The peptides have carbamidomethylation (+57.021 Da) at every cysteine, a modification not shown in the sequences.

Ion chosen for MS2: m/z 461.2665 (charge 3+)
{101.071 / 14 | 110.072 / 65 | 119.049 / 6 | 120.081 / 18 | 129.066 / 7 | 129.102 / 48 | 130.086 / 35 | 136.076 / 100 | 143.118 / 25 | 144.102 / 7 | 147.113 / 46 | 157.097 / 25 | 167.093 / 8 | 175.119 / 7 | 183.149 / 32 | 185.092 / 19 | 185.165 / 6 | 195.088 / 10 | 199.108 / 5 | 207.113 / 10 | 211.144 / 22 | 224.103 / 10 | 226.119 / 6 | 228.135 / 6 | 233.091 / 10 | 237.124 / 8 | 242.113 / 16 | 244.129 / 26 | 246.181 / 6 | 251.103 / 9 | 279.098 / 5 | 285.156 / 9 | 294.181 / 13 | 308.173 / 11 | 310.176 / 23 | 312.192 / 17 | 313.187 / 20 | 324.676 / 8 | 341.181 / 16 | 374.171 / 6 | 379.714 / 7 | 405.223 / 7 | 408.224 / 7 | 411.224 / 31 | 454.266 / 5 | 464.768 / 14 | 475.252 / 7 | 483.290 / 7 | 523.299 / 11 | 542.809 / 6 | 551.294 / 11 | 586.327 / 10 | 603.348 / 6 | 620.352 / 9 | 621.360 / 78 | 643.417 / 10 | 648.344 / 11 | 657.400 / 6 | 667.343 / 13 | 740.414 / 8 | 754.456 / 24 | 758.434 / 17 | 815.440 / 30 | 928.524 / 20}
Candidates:
1. LPSGVIGHPITYK	almost certain
Modified residues: none
Precursor error: +0.8 ppm
Matched intensity: 72%
Bonds covered: 9 of 12
Stretches of unproven order: L1-P2, G4-V5, P9-I10
Peaks accounted for: [(147.113, "y(1)"), (310.176, "y(2)"), (411.224, "y(3)"), (621.360, "y(5)"), (379.714, "y(6)^2+"), (815.440, "y(7)"), (408.224, "y(7)^2+"), (928.524, "y(8)"), (464.768, "y(8)^2+"), (542.809, "y(10)^2+"), (586.327, "y(11)^2+"), (211.144, "b(2)"), (454.266, "b(5)"), (129.102, "y(1)-H2O"), (130.086, "y(1)-NH3"), (603.348, "y(5)-H2O"), (740.414, "y(6)-H2O"), (183.149, "a(2)"), (157.097, "internal GV"), (167.093, "internal GH-CO"), (185.092, "internal PS"), (195.088, "internal GH"), (224.103, "internal PSG-H2O"), (226.119, "internal SGV-H2O"), (242.113, "internal PSG"), (244.129, "internal SGV"), (294.181, "internal PIT-H2O"), (308.173, "internal IGH"), (312.192, "internal PIT"), (341.181, "internal PSGV"), (405.223, "internal IGHP"), (475.252, "internal PITY"), (110.072, "Imm-H"), (136.076, "Imm-Y")]

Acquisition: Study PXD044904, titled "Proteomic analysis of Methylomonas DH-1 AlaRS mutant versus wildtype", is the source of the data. The sample derives from Methylomonas sp. Sample conditions: strain: DH-1; material: cells; medium: nitrate mineral salts medium with 20% methane. Digestion: trypsin. Instrument: Q Exactive Plus; fragmentation: HCD.